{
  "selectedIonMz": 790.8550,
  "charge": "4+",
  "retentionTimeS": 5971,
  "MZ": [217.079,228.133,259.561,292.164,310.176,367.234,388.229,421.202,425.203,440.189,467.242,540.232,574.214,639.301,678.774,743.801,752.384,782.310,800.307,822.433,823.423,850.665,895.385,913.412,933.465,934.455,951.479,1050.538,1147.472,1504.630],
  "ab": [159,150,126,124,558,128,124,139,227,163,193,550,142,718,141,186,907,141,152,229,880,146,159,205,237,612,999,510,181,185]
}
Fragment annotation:
228.133  int(VQ)
292.164  y2-H2O
310.176  y2
425.203  y3
467.242  y8-H2O 2+
540.232  y4
639.301  y5
743.801  b14-H2O 2+
752.384  y6
800.307  b7-H2O
823.423  y7
913.412  b8-H2O
933.465  y8-H2O
934.455  y8-NH3
951.479  y8
1050.538  y9
1147.472  b10
1504.630  b14
Best candidate: EYTEHASITDGGNETSASEMVQALVN[Deamidated]DYK
Confidence: 90%
Other candidates: n/a
Chemical formula: C132H202N34O54S | Monoisotopic mass: 3159.3826 Da | Error: +2.6 ppm | Backbone bonds with an ion: 10 of 28 | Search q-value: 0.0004 | Measured neutral mass: 3159.391 Da

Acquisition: Species in the dataset: Escherichia coli and Bacillus subtilis subsp. subtilis 6051-HGW. Sample details: strain: ATCC 6051; material: cells; medium: Bacillus minimal medium with glucose; treatment: glucose-2-13C labeling; dose: 0% 13C2 glucose (natural abundance). Protein digestion was performed with trypsin. Instrument used: Q Exactive Plus. Fragmentation used: HCD.